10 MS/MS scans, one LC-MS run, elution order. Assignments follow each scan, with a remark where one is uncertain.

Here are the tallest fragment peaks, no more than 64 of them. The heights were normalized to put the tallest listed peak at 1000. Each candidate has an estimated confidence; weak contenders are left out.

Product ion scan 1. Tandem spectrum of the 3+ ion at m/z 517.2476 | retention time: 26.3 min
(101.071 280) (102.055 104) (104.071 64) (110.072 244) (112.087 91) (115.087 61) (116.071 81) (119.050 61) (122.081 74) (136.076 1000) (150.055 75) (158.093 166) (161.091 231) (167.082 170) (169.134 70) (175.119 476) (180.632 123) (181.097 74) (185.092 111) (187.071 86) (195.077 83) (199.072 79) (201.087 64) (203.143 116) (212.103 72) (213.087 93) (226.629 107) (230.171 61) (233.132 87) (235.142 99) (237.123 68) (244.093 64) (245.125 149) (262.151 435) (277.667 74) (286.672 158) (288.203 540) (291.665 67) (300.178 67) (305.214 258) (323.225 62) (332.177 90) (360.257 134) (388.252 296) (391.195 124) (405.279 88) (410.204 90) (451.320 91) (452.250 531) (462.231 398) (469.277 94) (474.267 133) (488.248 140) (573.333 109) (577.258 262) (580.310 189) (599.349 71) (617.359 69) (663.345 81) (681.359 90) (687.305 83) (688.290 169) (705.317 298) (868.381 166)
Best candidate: (+304.21)-M(+15.99)QTYQDAESR via the M+1 peak
Reliability: 99%
Fragment matches: immonium Q at 101.071 | immonium E at 102.055 | immonium R-NH3 at 112.087 | immonium Y at 136.076 | y1-NH3 at 158.093 | y1 at 175.119 | DA internal at 187.071 | AE internal at 201.087 | QD internal at 244.093 | y2-NH3 at 245.125 | y2 at 262.151 | intact tag at 305.214 | y3 at 391.195 | b1 at 452.250 | y4 at 462.231 | y5 at 577.258 | b2 at 580.310 | b3-CH4SO at 617.359 | b3-H2O at 663.345 | b3 at 681.359 | y6-H2O at 687.305 | y6-NH3 at 688.290 | y6 at 705.317 | y7 at 868.381

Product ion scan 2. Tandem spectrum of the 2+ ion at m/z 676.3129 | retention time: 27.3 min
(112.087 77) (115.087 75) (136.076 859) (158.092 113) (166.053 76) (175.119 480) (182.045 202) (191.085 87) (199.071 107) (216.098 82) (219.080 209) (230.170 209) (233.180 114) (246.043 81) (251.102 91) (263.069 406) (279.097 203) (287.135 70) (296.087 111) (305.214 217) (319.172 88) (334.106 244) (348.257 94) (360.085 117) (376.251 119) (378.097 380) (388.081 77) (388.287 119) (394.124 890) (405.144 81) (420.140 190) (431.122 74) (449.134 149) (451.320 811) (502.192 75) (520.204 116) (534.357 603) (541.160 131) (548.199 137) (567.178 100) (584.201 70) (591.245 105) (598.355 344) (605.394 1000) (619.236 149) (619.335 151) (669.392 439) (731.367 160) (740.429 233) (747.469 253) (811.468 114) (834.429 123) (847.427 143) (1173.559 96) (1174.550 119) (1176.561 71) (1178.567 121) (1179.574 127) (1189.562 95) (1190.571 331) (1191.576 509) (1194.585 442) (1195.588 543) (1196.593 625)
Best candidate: YDDM(+15.99)ASAMK(+304.21)
Reliability: 60%
Could also be: YDDMASAM(+15.99)K(+304.21) - 35%
The peaks do not settle the modification site.
Fragment matches (top candidate): immonium Y at 136.076 | a2 at 251.102 | b2 at 279.097 | intact tag at 305.214 | DM(+15.99)A internal at 334.106 | DDM(+15.99) internal at 378.097 | b3 at 394.124 | DDM(+15.99)A internal at 449.134 | y1 at 451.320 | b4 at 541.160 | b5-CH4SO at 548.199 | y4 at 740.429 | y5 at 811.468

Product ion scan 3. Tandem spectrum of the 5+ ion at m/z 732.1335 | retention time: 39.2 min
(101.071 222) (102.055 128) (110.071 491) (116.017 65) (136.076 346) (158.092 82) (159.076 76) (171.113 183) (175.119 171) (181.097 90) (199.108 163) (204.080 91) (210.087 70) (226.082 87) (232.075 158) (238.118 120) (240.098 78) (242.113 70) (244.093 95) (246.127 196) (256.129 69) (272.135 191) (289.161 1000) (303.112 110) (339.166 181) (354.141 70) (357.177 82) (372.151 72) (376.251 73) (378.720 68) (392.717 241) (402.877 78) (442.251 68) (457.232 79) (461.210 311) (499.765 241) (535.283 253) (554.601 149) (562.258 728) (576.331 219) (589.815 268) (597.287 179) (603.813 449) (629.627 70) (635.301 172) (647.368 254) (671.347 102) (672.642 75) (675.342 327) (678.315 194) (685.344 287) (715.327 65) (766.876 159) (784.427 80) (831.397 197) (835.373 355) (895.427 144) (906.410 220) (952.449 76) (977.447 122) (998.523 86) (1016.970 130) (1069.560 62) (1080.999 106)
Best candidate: (+304.21)-AAEAHVDAHYYEQNEQPTGTC(+57.02)AAC(+57.02)ITGDNR via the M+3 peak
Reliability: 99%
Fragment matches: immonium Q at 101.071 | immonium E at 102.055 | immonium H at 110.071 | immonium Y at 136.076 | y1-NH3 at 158.092 | TG internal at 159.076 | PT-CO internal at 171.113 | y1 at 175.119 | PT-H2O internal at 181.097 | PT internal at 199.108 | C(+57.02)A-CO internal at 204.080 | NE-H2O internal at 226.082 | C(+57.02)A internal at 232.075 | PTG-H2O internal at 238.118 | NE internal at 244.093 | PTG internal at 256.129 | y2-NH3 at 272.135 | y2 at 289.161 | C(+57.02)AA internal at 303.112 | EQN-H2O internal at 354.141 | PTGT internal at 357.177 | EQN internal at 372.151 | b1 at 376.251 | b5++ at 392.717 | b9+++ at 402.877 | b6++ at 442.251 | b10+++ at 457.232 | y4 at 461.210 | b7++ at 499.765 | b8++ at 535.283 | b12+++ at 554.601 | y5 at 562.258 | b3 at 576.331 | b13+++ at 597.287 | b9++ at 603.813 | b14+++ at 635.301 | b4 at 647.368 | y6 at 675.342 | b15+++ at 678.315 | b10++ at 685.344 | b11++ at 766.876 | b5 at 784.427 | b12++ at 831.397 | y7 at 835.373 | b13++ at 895.427 | y8 at 906.410 | b14++ at 952.449 | y9 at 977.447 | b7 at 998.523 | b15++ at 1016.970 | b8 at 1069.560 | b16++ at 1080.999

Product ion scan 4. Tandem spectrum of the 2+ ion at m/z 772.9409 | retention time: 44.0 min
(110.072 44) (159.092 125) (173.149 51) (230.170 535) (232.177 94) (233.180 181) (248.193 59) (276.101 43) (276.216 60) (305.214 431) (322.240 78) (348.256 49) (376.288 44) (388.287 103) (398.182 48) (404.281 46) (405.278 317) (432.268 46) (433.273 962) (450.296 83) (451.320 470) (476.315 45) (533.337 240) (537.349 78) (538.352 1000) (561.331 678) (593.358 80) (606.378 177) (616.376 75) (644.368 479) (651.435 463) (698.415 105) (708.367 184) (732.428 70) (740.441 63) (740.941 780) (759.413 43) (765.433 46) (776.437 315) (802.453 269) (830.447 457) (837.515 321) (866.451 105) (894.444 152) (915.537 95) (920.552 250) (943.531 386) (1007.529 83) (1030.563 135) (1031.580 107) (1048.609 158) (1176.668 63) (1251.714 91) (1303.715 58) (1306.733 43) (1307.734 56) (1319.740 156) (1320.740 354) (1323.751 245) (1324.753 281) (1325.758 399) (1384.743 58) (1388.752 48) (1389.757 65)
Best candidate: (+304.21)-QQM(+15.99)WISK(+304.21)
Reliability: 99%
Fragment matches: immonium W at 159.092 | intact tag at 305.214 | a1 at 405.278 | b1 at 433.273 | y1 at 451.320 | a2 at 533.337 | y2 at 538.352 | b2 at 561.331 | b3-CH4SO at 644.368 | y3 at 651.435 | b3 at 708.367 | p-CH4SO++ at 740.941 | b4-CH4SO at 830.447 | y4 at 837.515 | a4 at 866.451 | b4 at 894.444 | y5-CH4SO at 920.552 | b5-CH4SO at 943.531 | b5 at 1007.529 | b6-CH4SO at 1030.563 | y6-CH4SO at 1048.609

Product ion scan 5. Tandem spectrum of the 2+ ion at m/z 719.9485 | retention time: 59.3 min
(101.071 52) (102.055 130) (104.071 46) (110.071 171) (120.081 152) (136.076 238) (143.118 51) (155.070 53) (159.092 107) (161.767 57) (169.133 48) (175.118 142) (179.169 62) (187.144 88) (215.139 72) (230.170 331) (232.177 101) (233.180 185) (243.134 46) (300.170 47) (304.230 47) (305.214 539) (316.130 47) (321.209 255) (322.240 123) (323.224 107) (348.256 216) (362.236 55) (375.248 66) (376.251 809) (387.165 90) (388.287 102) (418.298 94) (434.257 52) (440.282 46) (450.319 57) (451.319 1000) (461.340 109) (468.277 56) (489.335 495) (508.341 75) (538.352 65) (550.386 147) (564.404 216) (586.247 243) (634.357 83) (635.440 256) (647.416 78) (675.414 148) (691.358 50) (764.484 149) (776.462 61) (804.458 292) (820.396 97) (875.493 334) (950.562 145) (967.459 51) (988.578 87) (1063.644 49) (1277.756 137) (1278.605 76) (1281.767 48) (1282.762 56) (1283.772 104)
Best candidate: (+304.21)-AIWEAIK(+304.21)
Reliability: 99%
Fragment matches: immonium E at 102.055 | immonium W at 159.092 | IW internal at 300.170 | intact tag at 305.214 | WE internal at 316.130 | a1 at 348.256 | b1 at 376.251 | WEA internal at 387.165 | y1 at 451.319 | a2 at 461.340 | b2 at 489.335 | y2 at 564.404 | y3 at 635.440 | a3 at 647.416 | b3 at 675.414 | y4 at 764.484 | a4 at 776.462 | b4 at 804.458 | b5 at 875.493 | y5 at 950.562 | b6 at 988.578 | y6 at 1063.644

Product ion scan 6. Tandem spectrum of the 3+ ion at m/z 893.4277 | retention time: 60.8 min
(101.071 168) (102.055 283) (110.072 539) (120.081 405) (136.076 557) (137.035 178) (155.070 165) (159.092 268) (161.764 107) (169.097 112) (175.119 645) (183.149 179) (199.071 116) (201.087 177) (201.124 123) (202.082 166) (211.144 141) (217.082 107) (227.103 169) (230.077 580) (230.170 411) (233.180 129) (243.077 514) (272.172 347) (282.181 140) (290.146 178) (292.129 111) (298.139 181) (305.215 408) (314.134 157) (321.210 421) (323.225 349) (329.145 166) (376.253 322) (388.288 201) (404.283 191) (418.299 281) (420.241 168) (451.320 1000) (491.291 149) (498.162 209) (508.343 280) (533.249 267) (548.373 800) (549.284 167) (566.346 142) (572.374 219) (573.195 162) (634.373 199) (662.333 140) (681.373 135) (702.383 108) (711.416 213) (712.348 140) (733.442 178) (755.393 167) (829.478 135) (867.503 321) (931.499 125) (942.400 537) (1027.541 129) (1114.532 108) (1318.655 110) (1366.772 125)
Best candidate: (+304.21)-DEYDDLAESEQFGVVM(+15.99)GTVPR via the M+1 peak
Reliability: 70%
Fragment matches: immonium Q at 101.071 | immonium E at 102.055 | immonium F at 120.081 | immonium Y at 136.076 | y1 at 175.119 | y2 at 272.172 | intact tag at 305.215 | b1 at 420.241 | b2 at 549.284 | y7-CH4SO at 711.416 | b3 at 712.348 | y9-CH4SO at 867.503 | y9 at 931.499 | b5 at 942.400 | y12-NH3 at 1318.655

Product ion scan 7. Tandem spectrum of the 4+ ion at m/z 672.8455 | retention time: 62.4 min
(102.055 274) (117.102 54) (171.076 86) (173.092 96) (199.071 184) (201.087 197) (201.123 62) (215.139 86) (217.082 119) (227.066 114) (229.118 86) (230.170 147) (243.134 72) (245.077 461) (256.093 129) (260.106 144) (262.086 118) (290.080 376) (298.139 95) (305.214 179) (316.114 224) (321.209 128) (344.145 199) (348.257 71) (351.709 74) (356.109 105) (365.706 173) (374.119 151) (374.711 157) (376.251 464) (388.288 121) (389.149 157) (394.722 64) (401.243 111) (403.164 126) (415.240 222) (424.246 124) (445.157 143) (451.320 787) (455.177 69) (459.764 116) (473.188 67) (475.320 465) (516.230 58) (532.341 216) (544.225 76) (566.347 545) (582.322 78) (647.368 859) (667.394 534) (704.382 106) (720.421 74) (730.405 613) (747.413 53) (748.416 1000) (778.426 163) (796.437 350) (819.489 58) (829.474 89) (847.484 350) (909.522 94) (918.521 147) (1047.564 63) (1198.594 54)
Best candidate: (+304.21)-AVGDTVAEDEVVC(+57.02)EIETDK(+304.21) via the M+1 peak
Reliability: 99%
Fragment matches: immonium E at 102.055 | AE-CO internal at 173.092 | DT-H2O internal at 199.071 | AE internal at 201.087 | TV internal at 201.123 | EI-CO internal at 215.139 | DT internal at 217.082 | ED-H2O internal at 227.066 | EV internal at 229.118 | EI internal at 243.134 | ED internal at 245.077 | VC(+57.02) internal at 260.106 | C(+57.02)E-CO internal at 262.086 | C(+57.02)E internal at 290.080 | intact tag at 305.214 | AED internal at 316.114 | DEV internal at 344.145 | a1 at 348.257 | EDE-H2O internal at 356.109 | EDE internal at 374.119 | b1 at 376.251 | VC(+57.02)E internal at 389.149 | C(+57.02)EI internal at 403.164 | AEDE internal at 445.157 | y1 at 451.320 | EDEV internal at 473.188 | b2 at 475.320 | b3 at 532.341 | y2 at 566.347 | b4 at 647.368 | y3 at 667.394 | a5 at 720.421 | b5-H2O at 730.405 | b5 at 748.416 | y4-H2O at 778.426 | y4 at 796.437 | a6 at 819.489 | b6-H2O at 829.474 | b6 at 847.484 | y5 at 909.522 | b7 at 918.521 | b8 at 1047.564 | y7 at 1198.594

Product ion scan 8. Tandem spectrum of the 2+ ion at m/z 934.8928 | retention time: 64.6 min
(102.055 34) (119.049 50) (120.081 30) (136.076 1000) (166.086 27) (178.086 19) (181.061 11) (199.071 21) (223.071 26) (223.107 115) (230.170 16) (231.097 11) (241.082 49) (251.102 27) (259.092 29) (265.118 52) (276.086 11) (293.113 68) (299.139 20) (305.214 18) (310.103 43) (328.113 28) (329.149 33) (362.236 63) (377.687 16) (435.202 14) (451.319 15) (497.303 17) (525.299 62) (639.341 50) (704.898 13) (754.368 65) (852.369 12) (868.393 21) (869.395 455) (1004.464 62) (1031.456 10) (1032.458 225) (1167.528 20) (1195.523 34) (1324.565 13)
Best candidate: (+304.21)-GYNDDYYEESYF
Reliability: 99%
Fragment matches: immonium E at 102.055 | immonium F at 120.081 | immonium Y at 136.076 | y1 at 166.086 | SY-CO internal at 223.107 | EE-CO internal at 231.097 | EE-H2O internal at 241.082 | SY internal at 251.102 | EE internal at 259.092 | YE-CO internal at 265.118 | YE internal at 293.113 | intact tag at 305.214 | y2 at 329.149 | b1 at 362.236 | a2 at 497.303 | b2 at 525.299 | b3 at 639.341 | b4 at 754.368 | b5-NH3 at 852.369 | b5 at 869.395 | a6 at 1004.464 | b6 at 1032.458 | a7 at 1167.528 | b7 at 1195.523 | b8 at 1324.565

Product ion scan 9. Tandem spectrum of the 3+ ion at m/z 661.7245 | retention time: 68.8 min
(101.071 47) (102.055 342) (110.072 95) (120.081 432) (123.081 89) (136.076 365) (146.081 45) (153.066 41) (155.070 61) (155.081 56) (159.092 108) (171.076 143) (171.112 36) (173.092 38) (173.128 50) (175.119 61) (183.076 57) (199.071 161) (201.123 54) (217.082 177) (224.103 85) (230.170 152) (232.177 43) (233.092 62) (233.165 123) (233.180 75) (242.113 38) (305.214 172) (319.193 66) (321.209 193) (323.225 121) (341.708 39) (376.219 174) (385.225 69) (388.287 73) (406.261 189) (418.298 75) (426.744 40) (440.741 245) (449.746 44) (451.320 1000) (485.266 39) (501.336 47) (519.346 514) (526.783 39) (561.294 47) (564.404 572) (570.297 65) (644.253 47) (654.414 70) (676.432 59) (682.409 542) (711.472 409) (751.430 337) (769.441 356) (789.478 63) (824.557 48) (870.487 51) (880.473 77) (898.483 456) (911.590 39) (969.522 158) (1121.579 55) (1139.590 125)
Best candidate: (+304.21)-TLYSEATSLFIK(+304.21) via the M+2 peak
Reliability: 99%
Fragment matches: immonium E at 102.055 | immonium F at 120.081 | immonium Y at 136.076 | AT-H2O internal at 155.081 | AT internal at 173.092 | SL-CO internal at 173.128 | SE-H2O internal at 199.071 | SL internal at 201.123 | SE internal at 217.082 | intact tag at 305.214 | b1 at 406.261 | y1 at 451.320 | b2-H2O at 501.336 | b2 at 519.346 | y2 at 564.404 | a3 at 654.414 | b3 at 682.409 | y3 at 711.472 | b4-H2O at 751.430 | b4 at 769.441 | y4 at 824.557 | a5 at 870.487 | b5-H2O at 880.473 | b5 at 898.483 | y5 at 911.590 | b6 at 969.522 | b8-H2O at 1139.590

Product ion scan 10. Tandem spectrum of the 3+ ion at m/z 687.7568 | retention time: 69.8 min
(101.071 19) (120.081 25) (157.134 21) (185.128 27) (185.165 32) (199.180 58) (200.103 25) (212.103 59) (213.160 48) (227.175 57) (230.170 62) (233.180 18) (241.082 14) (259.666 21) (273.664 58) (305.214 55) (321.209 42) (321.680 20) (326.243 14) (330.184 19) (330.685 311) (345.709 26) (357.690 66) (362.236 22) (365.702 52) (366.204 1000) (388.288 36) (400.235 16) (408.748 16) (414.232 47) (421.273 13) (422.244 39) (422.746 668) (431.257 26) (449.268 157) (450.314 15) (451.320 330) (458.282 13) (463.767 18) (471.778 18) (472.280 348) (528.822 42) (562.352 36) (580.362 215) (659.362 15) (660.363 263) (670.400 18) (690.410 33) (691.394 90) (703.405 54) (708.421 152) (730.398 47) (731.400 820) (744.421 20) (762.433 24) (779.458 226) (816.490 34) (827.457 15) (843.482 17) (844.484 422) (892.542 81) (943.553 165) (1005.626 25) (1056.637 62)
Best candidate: (+304.21)-GSPNALVLLIAQEK(+304.21)
Reliability: 99%
Fragment matches: immonium Q at 101.071 | AL-CO internal at 157.134 | AL internal at 185.128 | LV-CO internal at 185.165 | LL-CO internal at 199.180 | AQ internal at 200.103 | PN internal at 212.103 | LV internal at 213.160 | LL internal at 227.175 | intact tag at 305.214 | LVL internal at 326.243 | y3-H2O++ at 345.709 | b1 at 362.236 | a2 at 421.273 | b2-H2O at 431.257 | b2 at 449.268 | y1 at 451.320 | y2-H2O at 562.352 | y2 at 580.362 | b4 at 660.363 | y3-H2O at 690.410 | y3-NH3 at 691.394 | a5 at 703.405 | y3 at 708.421 | b5 at 731.400 | y4-NH3 at 762.433 | y4 at 779.458 | a6 at 816.490 | b6-NH3 at 827.457 | b6 at 844.484 | y5 at 892.542 | b7 at 943.553 | y6 at 1005.626 | b8 at 1056.637

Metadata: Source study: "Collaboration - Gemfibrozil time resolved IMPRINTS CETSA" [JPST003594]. This one is from Homo sapiens. Experimental condition: strain: PC3; fraction: 18. The protease here was trypsin. The measurements used Q Exactive as the mass spectrometer and HCD for fragmentation.